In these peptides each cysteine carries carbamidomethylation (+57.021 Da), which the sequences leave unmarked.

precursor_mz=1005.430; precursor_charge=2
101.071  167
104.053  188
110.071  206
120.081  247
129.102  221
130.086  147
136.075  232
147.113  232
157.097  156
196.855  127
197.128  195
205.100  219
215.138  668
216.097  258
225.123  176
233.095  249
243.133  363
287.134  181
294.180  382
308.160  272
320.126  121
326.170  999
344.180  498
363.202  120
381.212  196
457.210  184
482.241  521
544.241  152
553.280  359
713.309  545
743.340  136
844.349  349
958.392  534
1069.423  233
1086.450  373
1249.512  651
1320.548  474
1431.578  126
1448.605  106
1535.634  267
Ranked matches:
* EITMSQAYQNMCAGMFK, 99%
Modified residues: only the fixed ones
Molecular formula: C84H132N22O27S4
Monoisotopic mass: 2008.8515 Da
Intensity explained: 89%
Bonds covered: 14 of 16
Species: Homo sapiens
Observed mass: 2008.845 Da
Order not fixed by the main ion series: E1-I2, G14-M15
What each peak is: immonium Q 101.07; immonium M 104.05; immonium F 120.08; y1-H2O 129.10; y1-NH3 130.09; immonium Y 136.08; y1 147.11; internal TM-CO 205.10; a2 215.14; internal SQ 216.10; b2-H2O 225.12; internal TM 233.10; b2 243.13; internal SQA 287.13; y2 294.18; internal TMS 320.13; b3-H2O 326.17; b3 344.18; b4-H2O 457.21; y4 482.24; b5-H2O 544.24; y5 553.28; y6 713.31; b7-H2O 743.34; y7 844.35; y8 958.39; y9-NH3 1069.42; y9 1086.45; y10 1249.51; y11 1320.55; y12-NH3 1431.58; y12 1448.61; y13 1535.63

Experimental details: Species: Homo sapiens. Sample conditions: strain: HEK293; material: cells; extract: total proteome; method: SILAC labelling; fraction: 08. Enzyme used for proteolysis: trypsin. Ions fragmented via HCD.